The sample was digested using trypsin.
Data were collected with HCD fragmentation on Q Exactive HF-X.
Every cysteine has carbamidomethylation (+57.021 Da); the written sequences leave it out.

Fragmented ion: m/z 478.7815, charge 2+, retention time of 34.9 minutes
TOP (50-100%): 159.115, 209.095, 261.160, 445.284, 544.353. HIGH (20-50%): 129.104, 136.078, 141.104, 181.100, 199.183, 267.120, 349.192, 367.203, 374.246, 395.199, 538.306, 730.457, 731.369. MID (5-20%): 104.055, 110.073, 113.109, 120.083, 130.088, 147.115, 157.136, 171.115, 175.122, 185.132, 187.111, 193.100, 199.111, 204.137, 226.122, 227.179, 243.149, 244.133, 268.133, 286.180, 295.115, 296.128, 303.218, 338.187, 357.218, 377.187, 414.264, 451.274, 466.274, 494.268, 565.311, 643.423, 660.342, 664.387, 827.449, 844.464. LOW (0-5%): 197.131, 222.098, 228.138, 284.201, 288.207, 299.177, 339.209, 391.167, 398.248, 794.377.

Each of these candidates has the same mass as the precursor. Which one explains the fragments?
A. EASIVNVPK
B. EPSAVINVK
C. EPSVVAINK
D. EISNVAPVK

C, namely EPSVVAINK. Ion matches (b and y): 1 for A, 3 for B, 7 for C and 2 for D.

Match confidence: confident
Annotated peaks: 147.115 [y1], 261.160 [y2], 374.246 [y3], 445.284 [y4], 544.353 [y5], 643.423 [y6], 730.457 [y7], 129.104 [y1-H2O], 130.088 [y1-NH3], 243.149 [y2-H2O], 244.133 [y2-NH3], 357.218 [y3-NH3], 209.095 [b2-H2O], 296.128 [b3-H2O], 395.199 [b4-H2O], 494.268 [b5-H2O], 565.311 [b6-H2O], 199.111 [a2], 157.136 [int. AI-CO], 159.115 [int. SV-CO], 171.115 [int. VA], 185.132 [int. AI], 187.111 [int. SV], 228.138 [int. IN], 284.201 [int. VAI], 286.180 [int. SVV], 299.177 [int. AIN], 398.248 [int. VAIN]